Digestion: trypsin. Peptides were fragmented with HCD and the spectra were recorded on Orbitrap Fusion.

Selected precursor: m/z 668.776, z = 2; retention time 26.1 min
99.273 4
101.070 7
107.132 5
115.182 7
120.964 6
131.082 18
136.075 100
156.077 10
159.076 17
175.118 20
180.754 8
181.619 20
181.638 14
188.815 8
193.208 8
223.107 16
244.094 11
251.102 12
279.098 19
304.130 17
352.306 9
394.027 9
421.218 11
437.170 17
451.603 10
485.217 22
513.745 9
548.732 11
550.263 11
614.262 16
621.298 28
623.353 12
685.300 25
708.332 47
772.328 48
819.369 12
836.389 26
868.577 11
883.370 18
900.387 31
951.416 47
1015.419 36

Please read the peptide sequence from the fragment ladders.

Precursor: m/z 668.776; charge: 2+; neutral mass: 1335.537 Da.

y ions in order from the C-terminus, measured from water plus a proton (19.018):
y1 175.118: +156.100 = R
y3 485.217: +310.099 = a gap that fits M(+15.99) + Y (order open)
y4 614.262: +129.045 = E
y5 685.300: +71.038 = A
y6 772.328: +87.028 = S
y7 900.387: +128.059 = Q
Whole peptide (MH+) minus the last y ion: 436.16 = a gap of unknown composition

b ions: N-terminus first, starting mass one proton (1.007):
b2 159.076: +158.069 = a gap that fits A + S, or G + T (order open)
b4 437.170: +278.094 = a gap that fits D + Y, or F + M, or M + M(+15.99) (order open)
b? 1015.419: +578.249 = a gap of unknown composition
The whole peptide (MH+ - H2O) lies 303.12 above the last b ion, matching a gap of unknown composition

b 1015.419 plus y 485.217 differs from the neutral mass plus two protons by 163.08 = Y
b 1015.419 plus y 175.118 differs from the neutral mass plus two protons by 147.01 = M(+15.99)

The steps fix <gap 158.069><gap 278.094>QSAEYM[Oxidation]R, where a mass stands for residues that they leave open.

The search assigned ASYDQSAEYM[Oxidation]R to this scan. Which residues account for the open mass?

- AS: calculated 158.069, observed 158.069
- YD: calculated 278.090, observed 278.094
Whole peptide: calculated 1335.540 Da, measured 1335.537.

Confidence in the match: almost certain, 99%
What each peak is: 175.118 y(1), 485.217 y(3), 614.262 y(4), 685.300 y(5), 772.328 y(6), 900.387 y(7), 159.076 b(2), 437.170 b(4), 1015.419 b(9), 421.218 y(3)-CH4SO, 550.263 y(4)-CH4SO, 621.298 y(5)-CH4SO, 708.332 y(6)-CH4SO, 836.389 y(7)-CH4SO, 883.370 y(7)-NH3, 951.416 y(8)-CH4SO, 304.130 b(3)-H2O, 131.082 a(2), 223.107 internal SY-CO, 244.094 internal DQ, 251.102 internal SY, 279.098 internal YD, 101.070 Q immonium, 136.075 Y immonium